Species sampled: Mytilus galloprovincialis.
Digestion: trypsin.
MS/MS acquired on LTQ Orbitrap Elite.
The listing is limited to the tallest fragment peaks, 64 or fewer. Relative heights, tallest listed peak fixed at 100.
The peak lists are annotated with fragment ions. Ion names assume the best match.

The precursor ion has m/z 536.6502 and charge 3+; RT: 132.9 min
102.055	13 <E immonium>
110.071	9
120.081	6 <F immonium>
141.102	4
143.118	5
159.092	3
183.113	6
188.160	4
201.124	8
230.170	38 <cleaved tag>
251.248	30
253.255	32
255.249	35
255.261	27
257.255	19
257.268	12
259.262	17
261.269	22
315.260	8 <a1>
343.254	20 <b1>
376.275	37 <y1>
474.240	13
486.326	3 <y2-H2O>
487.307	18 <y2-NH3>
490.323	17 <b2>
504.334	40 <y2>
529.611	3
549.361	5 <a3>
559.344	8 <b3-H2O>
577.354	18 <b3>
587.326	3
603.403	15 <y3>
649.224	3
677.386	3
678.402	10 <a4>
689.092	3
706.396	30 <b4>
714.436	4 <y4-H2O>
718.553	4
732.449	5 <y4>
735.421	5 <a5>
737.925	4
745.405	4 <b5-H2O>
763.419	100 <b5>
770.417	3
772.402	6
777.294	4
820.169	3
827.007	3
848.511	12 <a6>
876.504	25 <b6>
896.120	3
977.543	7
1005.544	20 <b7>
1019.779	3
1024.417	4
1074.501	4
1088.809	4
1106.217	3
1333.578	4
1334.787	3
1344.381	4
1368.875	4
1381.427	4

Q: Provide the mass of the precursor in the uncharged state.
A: Mass (neutral) 1606.929 Da, computed as (m/z − 1.00728) × 3.

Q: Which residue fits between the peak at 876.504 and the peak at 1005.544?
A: Here the gap is 129.040, a match for glutamate (E) with its residue mass of 129.043.

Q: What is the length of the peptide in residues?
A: Length: 10 residues.

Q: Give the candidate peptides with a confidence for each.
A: [TMT6plex]-LFSEGLEVQK[TMT6plex]
Match confidence: 0.99

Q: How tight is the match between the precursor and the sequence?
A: Referenced to the computed m/z of 536.6518, the error is -3.0 ppm.